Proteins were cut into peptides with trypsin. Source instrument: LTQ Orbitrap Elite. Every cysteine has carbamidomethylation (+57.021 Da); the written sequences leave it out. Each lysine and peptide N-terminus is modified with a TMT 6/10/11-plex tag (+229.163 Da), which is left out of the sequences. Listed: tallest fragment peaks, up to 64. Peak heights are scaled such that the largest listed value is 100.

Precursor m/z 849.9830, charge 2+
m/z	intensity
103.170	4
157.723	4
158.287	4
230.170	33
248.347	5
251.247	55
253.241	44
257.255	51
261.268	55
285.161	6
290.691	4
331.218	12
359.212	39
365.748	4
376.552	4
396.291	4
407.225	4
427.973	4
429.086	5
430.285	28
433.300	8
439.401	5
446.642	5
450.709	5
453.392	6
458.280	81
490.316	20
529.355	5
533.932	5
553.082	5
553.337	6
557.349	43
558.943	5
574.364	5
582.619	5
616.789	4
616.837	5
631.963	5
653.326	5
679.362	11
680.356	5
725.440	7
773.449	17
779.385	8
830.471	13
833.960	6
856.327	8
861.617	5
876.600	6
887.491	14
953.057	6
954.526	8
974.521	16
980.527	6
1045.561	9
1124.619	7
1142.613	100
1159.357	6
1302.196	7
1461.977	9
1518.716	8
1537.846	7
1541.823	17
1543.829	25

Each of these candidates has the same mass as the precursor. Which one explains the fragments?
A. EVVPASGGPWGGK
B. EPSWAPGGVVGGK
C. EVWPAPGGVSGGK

Answer: A
b and y ions that find a matching peak: 12 for A, 3 for B and 4 for C.

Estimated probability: 99%
Fragment annotation:
* 433.300 = y2
* 490.316 = y3
* 773.449 = y5
* 830.471 = y6
* 887.491 = y7
* 974.521 = y8
* 1045.561 = y9
* 1142.613 = y10
* 359.212 = b1
* 458.280 = b2
* 557.349 = b3
* 725.440 = b5
* 407.225 = y6-NH3^2
* 331.218 = a1
* 430.285 = a2
* 529.355 = a3
* 230.170 = tag ion